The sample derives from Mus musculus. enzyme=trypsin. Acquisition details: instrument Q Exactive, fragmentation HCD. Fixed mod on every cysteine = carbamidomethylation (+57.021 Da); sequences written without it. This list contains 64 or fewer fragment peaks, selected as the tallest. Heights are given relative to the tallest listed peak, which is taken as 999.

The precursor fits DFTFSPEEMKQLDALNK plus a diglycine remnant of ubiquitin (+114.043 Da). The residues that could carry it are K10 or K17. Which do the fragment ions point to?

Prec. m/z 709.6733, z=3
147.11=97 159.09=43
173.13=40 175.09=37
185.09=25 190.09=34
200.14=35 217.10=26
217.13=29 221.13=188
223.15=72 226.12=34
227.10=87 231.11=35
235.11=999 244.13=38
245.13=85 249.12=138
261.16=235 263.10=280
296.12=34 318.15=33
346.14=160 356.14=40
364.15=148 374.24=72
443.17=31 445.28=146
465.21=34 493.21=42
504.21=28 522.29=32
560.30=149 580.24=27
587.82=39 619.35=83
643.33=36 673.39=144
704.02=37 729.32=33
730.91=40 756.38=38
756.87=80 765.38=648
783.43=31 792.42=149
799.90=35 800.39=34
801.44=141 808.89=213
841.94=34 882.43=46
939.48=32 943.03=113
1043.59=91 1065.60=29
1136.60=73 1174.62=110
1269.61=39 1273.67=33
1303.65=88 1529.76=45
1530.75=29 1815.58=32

K10 is the modified position, so the peptide reads DFTFSPEEMK(+114.04)QLDALNK. Take y4 at 445.28, y5 at 560.30 and y6 at 673.39: this evidence fits K10 and not K17.

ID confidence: 99%
Assignments: y1 (147.11), internal SP (185.09), internal FT-CO (221.13), internal PE (227.10), internal FT-H2O (231.11), a2 (235.11), y2-NH3 (244.13), internal FT (249.12), y2 (261.16), b2 (263.10), b3-H2O (346.14), internal PEE (356.14), b3 (364.15), y3 (374.24), internal SPEE (443.17), y4 (445.28), b4-H2O (493.21), y8²⁺ (522.29), y5 (560.30), b5-H2O (580.24), y9²⁺ (587.82), y10-H2O²⁺ (643.33), y6 (673.39), internal PEEMK(+114.04) (729.32), y12-H2O²⁺ (756.38), y12-NH3²⁺ (756.87), y12²⁺ (765.38), y7-H2O (783.43), y13-H2O²⁺ (799.90), y13-NH3²⁺ (800.39), y7 (801.44), y13²⁺ (808.89), y14²⁺ (882.43), y8 (1043.59), y9 (1174.62), y10 (1303.65), y12 (1529.76)